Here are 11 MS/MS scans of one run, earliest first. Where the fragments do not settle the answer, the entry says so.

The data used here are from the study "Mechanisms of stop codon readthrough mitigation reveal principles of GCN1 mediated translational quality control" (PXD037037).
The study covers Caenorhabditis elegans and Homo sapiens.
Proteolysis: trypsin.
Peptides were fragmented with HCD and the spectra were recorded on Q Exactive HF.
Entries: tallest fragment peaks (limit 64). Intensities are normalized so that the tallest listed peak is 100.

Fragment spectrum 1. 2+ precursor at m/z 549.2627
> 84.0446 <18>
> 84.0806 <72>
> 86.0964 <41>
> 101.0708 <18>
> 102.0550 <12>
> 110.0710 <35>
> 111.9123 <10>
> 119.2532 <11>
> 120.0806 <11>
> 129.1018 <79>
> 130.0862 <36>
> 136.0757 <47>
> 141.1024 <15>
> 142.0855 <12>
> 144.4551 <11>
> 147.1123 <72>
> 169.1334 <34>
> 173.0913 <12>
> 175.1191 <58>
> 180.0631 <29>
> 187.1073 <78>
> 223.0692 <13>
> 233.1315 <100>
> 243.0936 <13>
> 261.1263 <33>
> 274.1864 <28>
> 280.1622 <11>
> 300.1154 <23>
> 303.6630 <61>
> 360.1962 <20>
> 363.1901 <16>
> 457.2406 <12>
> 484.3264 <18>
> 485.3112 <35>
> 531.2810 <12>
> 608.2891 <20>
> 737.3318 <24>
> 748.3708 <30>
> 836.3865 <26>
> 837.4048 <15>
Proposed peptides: {"M(+15.99)LVESGTTDK as its M+1 isotope": "99%"}
Chemical formula: C44H77N11O19S; Theoretical neutral mass: 1095.5118 Da; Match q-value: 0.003; Order not shown by the fragments: M1-L2, S5-T7, T8-D9
Fragment ions:
  147.1123 y1
  363.1901 y3
  608.2891 y6
  737.3318 y7
  836.3865 y8
  261.1263 b2
  360.1962 b3
  129.1018 y1-H2O
  130.0862 y1-NH3
  233.1315 a2
  84.0446 imm(E-H2O)
  84.0806 imm(K-NH3)
  86.0964 imm(L/I)
  102.0550 imm(E)

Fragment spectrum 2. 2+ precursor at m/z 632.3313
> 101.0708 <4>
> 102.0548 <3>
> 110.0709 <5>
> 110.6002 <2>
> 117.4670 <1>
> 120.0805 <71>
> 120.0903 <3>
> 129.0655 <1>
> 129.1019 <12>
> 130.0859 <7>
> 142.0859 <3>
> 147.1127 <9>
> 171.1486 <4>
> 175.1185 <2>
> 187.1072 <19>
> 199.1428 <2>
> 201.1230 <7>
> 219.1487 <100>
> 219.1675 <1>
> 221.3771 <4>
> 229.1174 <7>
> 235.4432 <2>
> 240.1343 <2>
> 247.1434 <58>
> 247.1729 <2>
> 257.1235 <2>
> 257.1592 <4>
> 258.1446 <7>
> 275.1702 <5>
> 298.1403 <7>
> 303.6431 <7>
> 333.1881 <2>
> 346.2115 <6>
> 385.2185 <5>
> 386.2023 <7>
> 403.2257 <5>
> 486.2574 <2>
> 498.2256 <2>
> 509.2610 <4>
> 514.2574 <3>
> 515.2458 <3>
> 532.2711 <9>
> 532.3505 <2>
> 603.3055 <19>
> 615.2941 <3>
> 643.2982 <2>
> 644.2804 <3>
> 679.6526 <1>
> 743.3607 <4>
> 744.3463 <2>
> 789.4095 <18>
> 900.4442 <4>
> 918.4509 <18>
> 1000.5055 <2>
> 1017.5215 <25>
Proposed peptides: {"FVVEK(+58.01)AEQQK": "75%"}
Fragment ions:
  147.1127 y1
  275.1702 y2
  403.2257 y3
  532.2711 y4
  603.3055 y5
  789.4095 y6
  918.4509 y7
  1017.5215 y8
  509.2610 y8++
  247.1434 b2
  346.2115 b3
  129.1019 y1-H2O
  130.0859 y1-NH3
  257.1592 y2-H2O
  258.1446 y2-NH3
  385.2185 y3-H2O
  386.2023 y3-NH3
  514.2574 y4-H2O
  515.2458 y4-NH3
  900.4442 y7-H2O
  219.1487 a2
  171.1486 VV-CO internal
  199.1428 VV internal
  201.1230 VE-CO internal
  229.1174 VE internal
  257.1235 QQ internal
  486.2574 VEK(+58.01)A internal
  101.0708 imm(Q)
  102.0548 imm(E)
  120.0805 imm(F)

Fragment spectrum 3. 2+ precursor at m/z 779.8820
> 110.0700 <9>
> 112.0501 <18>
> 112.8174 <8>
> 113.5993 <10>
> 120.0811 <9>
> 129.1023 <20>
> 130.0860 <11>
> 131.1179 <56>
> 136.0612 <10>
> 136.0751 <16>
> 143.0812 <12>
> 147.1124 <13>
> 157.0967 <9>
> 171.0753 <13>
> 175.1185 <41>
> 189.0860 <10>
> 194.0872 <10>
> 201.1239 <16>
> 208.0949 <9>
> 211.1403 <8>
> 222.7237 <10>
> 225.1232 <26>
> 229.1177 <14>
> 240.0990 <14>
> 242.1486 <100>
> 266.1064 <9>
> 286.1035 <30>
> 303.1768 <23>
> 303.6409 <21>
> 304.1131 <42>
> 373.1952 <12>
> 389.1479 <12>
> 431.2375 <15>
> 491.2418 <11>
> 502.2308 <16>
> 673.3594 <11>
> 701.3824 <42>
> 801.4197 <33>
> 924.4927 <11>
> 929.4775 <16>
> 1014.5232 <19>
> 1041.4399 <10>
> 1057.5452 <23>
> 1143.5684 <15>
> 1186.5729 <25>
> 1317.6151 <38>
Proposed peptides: {"LQMEQQQQ(+0.98)LQQR": "85%", "LQMEQQQQLQ(+0.98)QR": "10%"}
Chemical formula: C63H107N21O23S; Theoretical neutral mass: 1557.7569 Da; Mass error: -4.8 ppm; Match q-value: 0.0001; Order not shown by the fragments: L1-Q2, Q8-L9
Fragment ions for the leading candidate:
  175.1185 y1
  303.1768 y2
  431.2375 y3
  673.3594 y5
  801.4197 y6
  929.4775 y7
  1057.5452 y8
  1186.5729 y9
  1317.6151 y10
  242.1486 b2
  373.1952 b3
  502.2308 b4
  225.1232 b2-NH3
  389.1479 QME internal

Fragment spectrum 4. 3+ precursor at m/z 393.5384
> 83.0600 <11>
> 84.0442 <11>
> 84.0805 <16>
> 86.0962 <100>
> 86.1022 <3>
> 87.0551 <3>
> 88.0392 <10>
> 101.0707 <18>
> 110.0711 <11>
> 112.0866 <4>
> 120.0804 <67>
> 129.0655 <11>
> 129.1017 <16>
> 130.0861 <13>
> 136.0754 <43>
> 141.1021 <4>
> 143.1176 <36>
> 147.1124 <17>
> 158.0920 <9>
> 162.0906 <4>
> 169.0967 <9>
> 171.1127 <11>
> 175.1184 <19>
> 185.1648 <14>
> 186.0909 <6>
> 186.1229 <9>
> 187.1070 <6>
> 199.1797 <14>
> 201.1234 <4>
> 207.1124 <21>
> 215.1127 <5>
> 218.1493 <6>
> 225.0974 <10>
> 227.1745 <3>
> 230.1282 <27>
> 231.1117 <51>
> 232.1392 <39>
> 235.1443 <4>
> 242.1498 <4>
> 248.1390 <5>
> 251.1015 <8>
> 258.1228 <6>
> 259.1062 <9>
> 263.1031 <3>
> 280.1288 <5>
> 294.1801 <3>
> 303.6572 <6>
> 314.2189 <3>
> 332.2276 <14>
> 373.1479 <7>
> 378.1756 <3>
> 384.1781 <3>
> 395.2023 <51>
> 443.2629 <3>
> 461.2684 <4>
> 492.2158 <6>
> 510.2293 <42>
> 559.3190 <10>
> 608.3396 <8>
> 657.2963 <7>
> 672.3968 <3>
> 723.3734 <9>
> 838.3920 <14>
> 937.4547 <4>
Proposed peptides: {"AGLVDDFEK(+57.02)K": "75%"}
Fragment ions:
  147.1124 y1
  332.2276 y2
  461.2684 y3
  608.3396 y4
  723.3734 y5
  838.3920 y6
  937.4547 y7
  129.0655 b2
  242.1498 b3
  129.1017 y1-H2O
  130.0861 y1-NH3
  314.2189 y2-H2O
  443.2629 y3-H2O
  101.0707 a2
  84.0442 imm(E-H2O)
  84.0805 imm(K-NH3)
  86.0962 imm(L/I)
  88.0392 imm(D)
  120.0804 imm(F)

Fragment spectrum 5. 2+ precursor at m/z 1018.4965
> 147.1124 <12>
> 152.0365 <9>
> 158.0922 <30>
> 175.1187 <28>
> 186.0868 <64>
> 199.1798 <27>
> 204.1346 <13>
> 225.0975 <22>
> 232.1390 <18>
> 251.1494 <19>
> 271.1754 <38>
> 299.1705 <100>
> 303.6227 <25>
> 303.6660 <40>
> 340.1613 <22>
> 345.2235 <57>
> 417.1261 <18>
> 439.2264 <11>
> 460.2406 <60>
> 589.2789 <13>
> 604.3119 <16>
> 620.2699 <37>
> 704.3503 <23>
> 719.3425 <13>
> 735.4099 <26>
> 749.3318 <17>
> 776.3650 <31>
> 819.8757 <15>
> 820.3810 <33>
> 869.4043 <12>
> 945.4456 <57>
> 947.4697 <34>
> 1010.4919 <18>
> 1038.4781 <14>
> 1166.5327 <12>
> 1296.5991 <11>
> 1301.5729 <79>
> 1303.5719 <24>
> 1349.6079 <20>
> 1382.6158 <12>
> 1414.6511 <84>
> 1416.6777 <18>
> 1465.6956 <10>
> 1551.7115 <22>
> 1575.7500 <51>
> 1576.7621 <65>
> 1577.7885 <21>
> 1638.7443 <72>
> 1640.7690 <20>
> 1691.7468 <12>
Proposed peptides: {"NALVSHLD(-18.01)GTTPVC(+57.02)EDIGR": "70%", "NALVSHLDGTT(-18.01)PVC(+57.02)EDIGR": "10%", "NALVSHLDGT(-18.01)TPVC(+57.02)EDIGR": "10%"}
Fragment ions for the leading candidate:
  175.1187 y1
  232.1390 y2
  345.2235 y3
  945.4456 y8
  1301.5729 y12
  1414.6511 y13
  1551.7115 y14
  776.3650 y14++
  1638.7443 y15
  819.8757 y15++
  869.4043 y16++
  186.0868 b2
  299.1705 b3
  735.4099 b7
  1691.7468 b16
  604.3119 b6-H2O
  158.0922 a2
  271.1754 a3
  225.0975 SH internal
  251.1494 HL internal

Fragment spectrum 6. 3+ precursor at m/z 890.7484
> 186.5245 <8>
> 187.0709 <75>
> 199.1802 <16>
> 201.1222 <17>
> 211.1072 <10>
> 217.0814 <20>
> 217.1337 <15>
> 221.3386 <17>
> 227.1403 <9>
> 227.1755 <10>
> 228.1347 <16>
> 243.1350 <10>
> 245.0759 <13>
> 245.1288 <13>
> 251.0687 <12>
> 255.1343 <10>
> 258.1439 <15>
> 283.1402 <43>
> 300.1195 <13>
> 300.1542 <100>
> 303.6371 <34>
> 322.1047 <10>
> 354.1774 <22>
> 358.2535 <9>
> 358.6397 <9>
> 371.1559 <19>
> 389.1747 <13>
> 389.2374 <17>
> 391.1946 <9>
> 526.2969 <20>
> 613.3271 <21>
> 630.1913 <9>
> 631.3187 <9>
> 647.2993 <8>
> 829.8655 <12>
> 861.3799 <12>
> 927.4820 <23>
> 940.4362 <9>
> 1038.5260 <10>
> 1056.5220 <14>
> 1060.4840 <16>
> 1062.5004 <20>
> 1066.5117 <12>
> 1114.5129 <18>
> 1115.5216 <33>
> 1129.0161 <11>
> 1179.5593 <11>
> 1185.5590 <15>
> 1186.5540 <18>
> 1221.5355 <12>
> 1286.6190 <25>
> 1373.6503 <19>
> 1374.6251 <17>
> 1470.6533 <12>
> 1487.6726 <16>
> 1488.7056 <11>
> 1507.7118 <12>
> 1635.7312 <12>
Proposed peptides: {"DALLSETAFSM(+15.99)NSTEENSLSHLEK as its M+1 isotope": "99%"}
Chemical formula: C111H177N29O45S; Theoretical neutral mass: 2668.2174 Da; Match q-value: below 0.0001; Order not shown by the fragments: D1-A2, L4-F9, S10-M11, N17-L19, L22-K24
Fragment ions:
  389.2374 y3
  526.2969 y4
  613.3271 y5
  927.4820 y8
  1056.5220 y9
  1185.5590 y10
  1286.6190 y11
  1373.6503 y12
  1487.6726 y13
  861.3799 y15++
  187.0709 b2
  300.1542 b3
  258.1439 y2-H2O
  255.1343 y4-NH3++
  1038.5260 y9-H2O
  1470.6533 y13-NH3
  1186.5540 y10 13C

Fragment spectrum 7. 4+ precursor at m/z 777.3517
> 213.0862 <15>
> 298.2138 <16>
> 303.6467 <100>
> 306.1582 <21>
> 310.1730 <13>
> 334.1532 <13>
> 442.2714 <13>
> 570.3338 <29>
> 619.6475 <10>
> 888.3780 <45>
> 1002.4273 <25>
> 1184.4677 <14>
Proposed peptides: no reliable match

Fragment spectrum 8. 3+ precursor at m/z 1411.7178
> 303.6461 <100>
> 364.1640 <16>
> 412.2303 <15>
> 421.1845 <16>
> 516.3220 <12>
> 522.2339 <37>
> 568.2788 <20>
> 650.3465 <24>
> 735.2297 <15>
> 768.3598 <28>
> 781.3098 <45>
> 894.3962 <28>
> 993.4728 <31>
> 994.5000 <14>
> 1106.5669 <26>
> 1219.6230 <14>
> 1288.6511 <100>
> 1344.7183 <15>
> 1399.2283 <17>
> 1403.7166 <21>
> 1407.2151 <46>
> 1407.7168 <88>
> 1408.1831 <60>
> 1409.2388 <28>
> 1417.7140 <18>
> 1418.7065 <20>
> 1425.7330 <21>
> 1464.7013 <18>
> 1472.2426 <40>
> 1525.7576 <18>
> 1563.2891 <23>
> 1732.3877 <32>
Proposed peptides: {"GPVWQEAPQLPVDPHRDTILN(+0.98)AIEQHPVVVISGDTGC(+57.02)GK as its M+2 isotope": "75%", "GPVWQEAPQLPVDPHRDTILNAIEQ(+0.98)HPVVVISGDTGC(+57.02)GK as its M+2 isotope": "10%"}
Fragment ions for the leading candidate:
  364.1640 y3
  421.1845 y4
  522.2339 y5
  781.3098 y8
  894.3962 y9
  1288.6511 y13
  1425.7330 y14
  1407.7168 y26++
  1563.2891 y29++
  1732.3877 y32++
  568.2788 b5
  768.3598 b7
  993.4728 b9
  1106.5669 b10
  1417.7140 b13
  1403.7166 b25++
  1472.2426 b26++
  1399.2283 y26-NH3++
  650.3465 PQLPVD internal
  1418.7065 b13 13C

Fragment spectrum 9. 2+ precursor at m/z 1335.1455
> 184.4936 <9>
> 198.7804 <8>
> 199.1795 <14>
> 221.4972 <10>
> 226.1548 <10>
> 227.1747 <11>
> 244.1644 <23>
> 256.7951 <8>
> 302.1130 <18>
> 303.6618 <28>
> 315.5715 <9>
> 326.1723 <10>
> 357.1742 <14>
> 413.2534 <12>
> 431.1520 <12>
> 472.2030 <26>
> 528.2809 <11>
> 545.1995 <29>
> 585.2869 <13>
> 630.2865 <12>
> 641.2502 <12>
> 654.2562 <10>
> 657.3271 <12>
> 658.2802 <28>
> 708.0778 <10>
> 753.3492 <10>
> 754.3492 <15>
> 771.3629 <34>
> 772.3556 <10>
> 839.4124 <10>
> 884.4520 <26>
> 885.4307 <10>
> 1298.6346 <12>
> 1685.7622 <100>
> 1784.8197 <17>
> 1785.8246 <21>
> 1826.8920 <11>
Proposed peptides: {"ILNEDGSPNLDFKPEDQPHFDIK as its M+1 isotope": "55%", "DNLELPSAEHQAIESSQASVETWK": "15%"}
Fragment ions for the leading candidate:
  884.4520 y7
  227.1747 b2
  585.2869 b5
  1784.8197 b16
  199.1795 a2
  1785.8246 b16 13C

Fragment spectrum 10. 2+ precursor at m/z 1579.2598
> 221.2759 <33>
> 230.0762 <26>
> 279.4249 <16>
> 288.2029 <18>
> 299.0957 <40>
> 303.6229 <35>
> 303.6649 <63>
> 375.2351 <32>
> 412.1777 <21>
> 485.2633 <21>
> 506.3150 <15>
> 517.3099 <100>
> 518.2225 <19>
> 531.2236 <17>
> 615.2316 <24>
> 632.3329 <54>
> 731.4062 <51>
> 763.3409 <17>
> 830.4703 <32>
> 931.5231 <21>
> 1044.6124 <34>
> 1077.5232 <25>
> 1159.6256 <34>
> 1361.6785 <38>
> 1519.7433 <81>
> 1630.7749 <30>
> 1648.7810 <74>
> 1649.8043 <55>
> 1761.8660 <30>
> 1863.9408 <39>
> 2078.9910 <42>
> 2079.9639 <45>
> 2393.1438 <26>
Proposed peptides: {"NDSLYGISNIDTTIEGTSDDLTVVDAASLR as its M+2 isotope": "98%"}
Chemical formula: C132H215N35O54; Theoretical neutral mass: 3154.5154 Da; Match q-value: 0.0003; Order not shown by the fragments: N1-D2, S3-I7, S8-I10, D11-T13, G16-T17, S18-D19, L29-R30
Fragment ions:
  288.2029 y2
  375.2351 y3
  517.3099 y5
  632.3329 y6
  731.4062 y7
  830.4703 y8
  931.5231 y9
  1044.6124 y10
  1159.6256 y11
  1361.6785 y13
  1519.7433 y15
  1648.7810 y16
  1761.8660 y17
  2078.9910 y20
  2393.1438 y23
  230.0762 b2
  1077.5232 b10
  1630.7749 y16-H2O
  299.0957 b3-H2O
  412.1777 b4-H2O

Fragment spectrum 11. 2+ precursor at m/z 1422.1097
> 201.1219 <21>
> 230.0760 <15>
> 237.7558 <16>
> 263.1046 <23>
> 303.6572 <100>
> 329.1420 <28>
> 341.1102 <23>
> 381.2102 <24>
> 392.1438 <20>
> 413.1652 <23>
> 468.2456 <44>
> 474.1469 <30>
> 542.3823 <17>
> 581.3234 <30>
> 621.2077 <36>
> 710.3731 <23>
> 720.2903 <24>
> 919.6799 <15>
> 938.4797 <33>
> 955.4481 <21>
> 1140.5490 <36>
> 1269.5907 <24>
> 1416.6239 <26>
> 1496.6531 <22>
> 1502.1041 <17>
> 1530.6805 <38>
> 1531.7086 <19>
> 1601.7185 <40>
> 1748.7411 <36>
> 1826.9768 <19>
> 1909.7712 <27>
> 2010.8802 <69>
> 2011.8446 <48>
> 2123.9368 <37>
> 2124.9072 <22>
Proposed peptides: unknown